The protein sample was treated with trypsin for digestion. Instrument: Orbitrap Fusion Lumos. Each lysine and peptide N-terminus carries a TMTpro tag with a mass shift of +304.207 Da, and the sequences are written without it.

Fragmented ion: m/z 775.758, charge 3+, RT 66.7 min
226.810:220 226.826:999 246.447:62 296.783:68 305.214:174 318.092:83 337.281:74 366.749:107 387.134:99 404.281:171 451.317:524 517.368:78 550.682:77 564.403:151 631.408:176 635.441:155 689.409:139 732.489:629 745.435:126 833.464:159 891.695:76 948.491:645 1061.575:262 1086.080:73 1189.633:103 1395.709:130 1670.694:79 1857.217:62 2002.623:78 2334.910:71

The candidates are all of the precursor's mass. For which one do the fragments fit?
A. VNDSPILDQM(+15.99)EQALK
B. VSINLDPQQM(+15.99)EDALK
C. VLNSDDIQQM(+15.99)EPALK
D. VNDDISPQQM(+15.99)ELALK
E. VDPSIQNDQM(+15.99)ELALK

VLNSDDIQQM(+15.99)EPALK, listed as C. Matching the b and y ions to the spectrum gives 4 for A, 4 for B, 12 for C, 5 for D and 4 for E.

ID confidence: very strong, 99%
Annotated peaks:
305.214 → whole tag
318.092 → int. SDD
366.749 → y4++
404.281 → b1
451.317 → y1
517.368 → b2
564.403 → y2
631.408 → b3
635.441 → y3
732.489 → y4
833.464 → b5
948.491 → b6
1061.575 → b7
1189.633 → b8